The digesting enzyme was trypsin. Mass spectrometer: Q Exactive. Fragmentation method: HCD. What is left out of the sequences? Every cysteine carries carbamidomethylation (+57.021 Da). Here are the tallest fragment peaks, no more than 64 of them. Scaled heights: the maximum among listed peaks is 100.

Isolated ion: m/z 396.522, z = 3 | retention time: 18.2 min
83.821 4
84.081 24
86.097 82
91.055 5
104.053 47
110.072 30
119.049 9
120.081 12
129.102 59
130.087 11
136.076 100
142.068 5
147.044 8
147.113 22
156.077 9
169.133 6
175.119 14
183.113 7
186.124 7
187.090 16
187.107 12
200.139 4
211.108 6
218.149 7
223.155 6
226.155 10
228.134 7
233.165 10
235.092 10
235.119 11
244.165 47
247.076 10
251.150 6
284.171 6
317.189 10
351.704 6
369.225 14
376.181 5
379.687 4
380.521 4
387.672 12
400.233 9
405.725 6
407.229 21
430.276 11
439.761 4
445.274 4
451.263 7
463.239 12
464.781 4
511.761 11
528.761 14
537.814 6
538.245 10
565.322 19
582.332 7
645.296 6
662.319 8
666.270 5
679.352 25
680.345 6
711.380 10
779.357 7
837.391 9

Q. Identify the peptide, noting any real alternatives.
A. MMDVEHQVAK - 99%

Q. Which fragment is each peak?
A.
y1-H2O	129.102
Imm-M	104.053
Imm-H	110.072
Imm-K-NH3	84.081
y1	147.113
y9^2+	528.761
y8^2+	463.239
y1-NH3	130.087
a2	235.092
y6	711.380
y5	582.332
y2	218.149
y7^2+	405.725
y2-H2O	200.139
y4	445.274
Probably co-isolated: YGKDDSLYPK [z=3] - y2 244.165, y3 407.229, b6 666.270, b7 779.357, y7 837.391